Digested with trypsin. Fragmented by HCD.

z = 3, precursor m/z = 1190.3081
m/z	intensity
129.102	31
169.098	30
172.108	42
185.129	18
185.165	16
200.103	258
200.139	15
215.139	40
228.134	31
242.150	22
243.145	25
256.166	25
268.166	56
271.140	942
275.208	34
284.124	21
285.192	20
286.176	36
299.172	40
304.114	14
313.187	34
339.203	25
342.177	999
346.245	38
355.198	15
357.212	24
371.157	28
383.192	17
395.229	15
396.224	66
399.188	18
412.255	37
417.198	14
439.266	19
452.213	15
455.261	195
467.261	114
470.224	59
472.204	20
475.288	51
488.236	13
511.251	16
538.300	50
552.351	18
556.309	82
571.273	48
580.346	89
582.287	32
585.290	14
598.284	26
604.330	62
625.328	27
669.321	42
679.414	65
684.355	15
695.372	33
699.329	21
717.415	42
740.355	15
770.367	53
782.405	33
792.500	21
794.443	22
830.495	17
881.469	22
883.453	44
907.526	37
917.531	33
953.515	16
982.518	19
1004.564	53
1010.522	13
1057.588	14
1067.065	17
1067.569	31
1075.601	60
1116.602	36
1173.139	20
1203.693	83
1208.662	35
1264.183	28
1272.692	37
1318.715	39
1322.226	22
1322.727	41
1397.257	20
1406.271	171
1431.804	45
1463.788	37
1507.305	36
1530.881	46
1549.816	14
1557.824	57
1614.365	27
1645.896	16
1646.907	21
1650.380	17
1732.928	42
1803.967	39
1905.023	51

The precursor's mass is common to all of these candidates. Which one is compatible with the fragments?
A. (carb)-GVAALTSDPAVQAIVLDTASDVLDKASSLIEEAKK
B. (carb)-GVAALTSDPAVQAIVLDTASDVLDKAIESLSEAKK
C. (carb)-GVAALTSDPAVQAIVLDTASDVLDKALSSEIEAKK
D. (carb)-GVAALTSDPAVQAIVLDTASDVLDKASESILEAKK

(carb)-GVAALTSDPAVQAIVLDTASDVLDKASSLIEEAKK, choice A.

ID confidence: 0.99
Assignments:
m/z 275.208: y2+ +KK
m/z 346.245: y3+ +A
m/z 475.288: y4+ +E
m/z 604.330: y5+ +E
m/z 717.415: y6+ +I
m/z 830.495: y7+ +L
m/z 917.531: y8+ +S
m/z 1004.564: y9+ +S
m/z 1075.601: y10+ +A
m/z 538.300: y10++
m/z 1203.693: y11+ +K
m/z 1318.715: y12+ +D
m/z 1431.804: y13+ +L
m/z 1530.881: y14+ +V
m/z 1645.896: y15+ +D
m/z 1732.928: y16+ +S
m/z 1803.967: y17+ +A
m/z 1905.023: y18+ +T
m/z 1010.522: y19++ +D
m/z 1067.065: y20++ +L
m/z 1116.602: y21++ +V
m/z 1173.139: y22++ +I
m/z 1208.662: y23++ +A
m/z 1272.692: y24++ +Q
m/z 1322.226: y25++ +V
m/z 1406.271: y27++ +PA
m/z 1463.788: y28++ +D
m/z 1507.305: y29++ +S
m/z 1557.824: y30++ +T
m/z 1614.365: y31++ +L
m/z 200.103: b2+ +(carb)-GV
m/z 271.140: b3+ +A
m/z 342.177: b4+ +A
m/z 455.261: b5+ +L
m/z 556.309: b6+ +T
m/z 129.102: y1-H2O+
m/z 1057.588: y10-H2O+
m/z 1264.183: y24-NH3++
m/z 1397.257: y27-H2O++
m/z 625.328: b7-H2O+
m/z 740.355: b8-H2O+
m/z 172.108: a2+
m/z 243.145: a3+
m/z 169.098: int PA
m/z 185.129: int AL
m/z 200.139: int KA
m/z 215.139: int LT
m/z 228.134: int VQ
m/z 242.150: int VAA
m/z 256.166: int AAL
m/z 268.166: int PAV
m/z 284.124: int DPA
m/z 286.176: int ALT
m/z 299.172: int AVQ
m/z 304.114: int TSD
m/z 313.187: int QAI
m/z 357.212: int LDK
m/z 371.157: int SDPA
m/z 383.192: int DPAV
m/z 396.224: int PAVQ
m/z 412.255: int VQAI
m/z 417.198: int LTSD
m/z 467.261: int PAVQA
m/z 580.346: int PAVQAI
m/z 1067.569: y20++ iso1
m/z 1322.727: y25++ iso1
m/z 1646.907: y15+ iso1